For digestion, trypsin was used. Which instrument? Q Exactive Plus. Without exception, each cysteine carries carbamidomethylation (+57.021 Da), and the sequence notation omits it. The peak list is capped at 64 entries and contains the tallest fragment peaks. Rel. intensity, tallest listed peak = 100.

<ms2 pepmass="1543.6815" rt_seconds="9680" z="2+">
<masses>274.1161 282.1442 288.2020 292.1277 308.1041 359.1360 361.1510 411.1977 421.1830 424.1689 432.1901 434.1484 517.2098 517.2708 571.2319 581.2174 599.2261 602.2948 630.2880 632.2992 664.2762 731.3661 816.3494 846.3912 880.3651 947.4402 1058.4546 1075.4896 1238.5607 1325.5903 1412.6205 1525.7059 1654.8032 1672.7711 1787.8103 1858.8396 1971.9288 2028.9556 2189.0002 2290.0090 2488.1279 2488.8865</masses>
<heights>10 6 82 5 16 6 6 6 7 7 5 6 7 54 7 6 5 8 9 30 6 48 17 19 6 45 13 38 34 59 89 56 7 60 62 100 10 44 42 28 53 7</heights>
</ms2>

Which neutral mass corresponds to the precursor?
3085.348 Da; that is (m/z − 1.00728) times 2.

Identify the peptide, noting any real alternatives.
FGSFCPTTCGIADFLSSYQTDVDNDLR (very high)

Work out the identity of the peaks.
274.12 (b3-H2O), 288.20 (y2), 292.13 (b3), 308.10 (internal FC), 359.14 (internal CPT), 421.18 (b4-H2O), 432.19 (internal TCGI), 517.21 (internal PTTCG), 517.27 (y4), 571.23 (a5), 581.22 (b5-H2O), 599.23 (b5), 630.29 (internal PTTCGI), 632.30 (y5), 731.37 (y6), 846.39 (y7), 880.37 (b8-H2O), 947.44 (y8), 1075.49 (y9), 1238.56 (y10), 1325.59 (y11), 1412.62 (y12), 1525.71 (y13), 1672.77 (y14), 1787.81 (y15), 1858.84 (y16), 1971.93 (y17), 2028.96 (y18), 2290.01 (y20), 2488.13 (y22)

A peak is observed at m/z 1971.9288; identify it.
At m/z 1971.9288 the ion is y17, which denotes the last 17 residues (IADFLSSYQTDVDNDLR), charge 1+.

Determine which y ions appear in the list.
y2, y4, y5, y6, y7, y8, y9, y10, y11, y12, y13, y14, y15, y16, y17, y18, y20 and y22.

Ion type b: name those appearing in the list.
b3 and b5.

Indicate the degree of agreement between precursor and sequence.
The theoretical m/z is 1543.6790, which gives an error of +1.7 ppm.